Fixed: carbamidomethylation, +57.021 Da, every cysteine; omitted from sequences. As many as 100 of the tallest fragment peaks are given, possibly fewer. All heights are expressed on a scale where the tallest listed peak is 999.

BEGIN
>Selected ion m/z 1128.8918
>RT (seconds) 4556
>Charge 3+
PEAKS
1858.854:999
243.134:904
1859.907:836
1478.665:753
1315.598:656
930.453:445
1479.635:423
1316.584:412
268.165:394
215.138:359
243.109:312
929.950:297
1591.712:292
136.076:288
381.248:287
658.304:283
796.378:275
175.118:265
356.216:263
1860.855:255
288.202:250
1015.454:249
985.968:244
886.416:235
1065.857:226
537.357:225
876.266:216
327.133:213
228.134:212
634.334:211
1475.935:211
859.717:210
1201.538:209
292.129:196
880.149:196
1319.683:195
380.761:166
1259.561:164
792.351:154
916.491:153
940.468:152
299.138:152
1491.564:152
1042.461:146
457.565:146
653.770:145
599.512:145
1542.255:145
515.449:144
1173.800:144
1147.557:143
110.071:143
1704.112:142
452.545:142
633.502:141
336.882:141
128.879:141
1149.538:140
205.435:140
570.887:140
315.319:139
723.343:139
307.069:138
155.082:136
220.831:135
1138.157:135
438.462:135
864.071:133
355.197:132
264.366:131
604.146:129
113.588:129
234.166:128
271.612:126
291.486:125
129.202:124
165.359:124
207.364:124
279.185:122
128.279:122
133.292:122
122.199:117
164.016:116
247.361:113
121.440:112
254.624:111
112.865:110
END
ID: IEINQTGTTLYYQPGLLYGGSVEHDCSVLR via the M+1 peak (good, 90%)
Chemical formula: C149H231N39O49S; Calculated mass: 3382.6504 Da; Matched intensity: 35%; Backbone bonds with an ion: 11 of 29; Source protein: RNA 3'-terminal phosphate cyclase-like protein (RCL1, Q9Y2P8); Species: Homo sapiens; Residues whose order the peaks leave open: I1-E2, N4-Q13, P14-L16, G19-V22, H24-D25, C26-V28
Assignments: 110.071 (H immonium), 136.076 (Y immonium), 175.118 (y1), 215.138 (a2), 243.134 (b2), 268.165 (internal PGL), 288.202 (y2), 356.216 (b3), 381.248 (internal PGLL), 634.334 (y5), 658.304 (y12²⁺), 796.378 (y14²⁺), 886.416 (y7), 929.950 (y17²⁺), 930.453 (y17²⁺ iso1), 940.468 (b9-H2O), 1015.454 (y8), 1315.598 (y12), 1478.665 (y13)

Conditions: The sample derives from Homo sapiens. Proteolytic enzyme: trypsin. The method of fragmentation was HCD.